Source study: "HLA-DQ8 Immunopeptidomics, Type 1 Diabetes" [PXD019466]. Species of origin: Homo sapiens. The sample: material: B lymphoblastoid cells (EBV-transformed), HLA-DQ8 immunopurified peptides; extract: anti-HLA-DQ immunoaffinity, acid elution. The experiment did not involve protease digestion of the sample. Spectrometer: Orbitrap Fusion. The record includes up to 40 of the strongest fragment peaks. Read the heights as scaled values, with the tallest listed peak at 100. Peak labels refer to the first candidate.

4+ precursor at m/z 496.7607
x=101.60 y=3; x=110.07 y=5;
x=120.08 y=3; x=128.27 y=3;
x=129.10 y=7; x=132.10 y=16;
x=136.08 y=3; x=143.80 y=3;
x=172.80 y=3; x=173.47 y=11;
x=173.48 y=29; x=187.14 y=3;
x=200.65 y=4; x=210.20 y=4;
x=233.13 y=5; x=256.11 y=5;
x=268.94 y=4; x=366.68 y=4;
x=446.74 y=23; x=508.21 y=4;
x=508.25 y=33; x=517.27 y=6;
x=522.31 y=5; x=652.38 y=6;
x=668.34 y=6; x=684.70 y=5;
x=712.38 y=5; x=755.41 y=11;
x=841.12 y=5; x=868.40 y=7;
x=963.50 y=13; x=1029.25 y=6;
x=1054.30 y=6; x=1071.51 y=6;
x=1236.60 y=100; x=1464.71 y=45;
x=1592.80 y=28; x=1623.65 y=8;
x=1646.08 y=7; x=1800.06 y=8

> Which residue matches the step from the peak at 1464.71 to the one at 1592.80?
Taking the difference yields 128.09, in agreement with lysine (K), residue mass 128.09.

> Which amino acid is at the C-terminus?
Leucine or isoleucine, L/I.

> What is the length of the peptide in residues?
Peptide length = 17 residues.

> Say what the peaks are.
132.10 y1 +L, 755.41 b6, 446.74 b7++ +H, 963.50 b8 +A, 1236.60 b11 +SAD, 668.34 b12++ +V, 1464.71 b13 +E, 1592.80 b14 +K, 110.07 imm(H)

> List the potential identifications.
IRNIEEHASADVEKM[Oxidation]IL - secure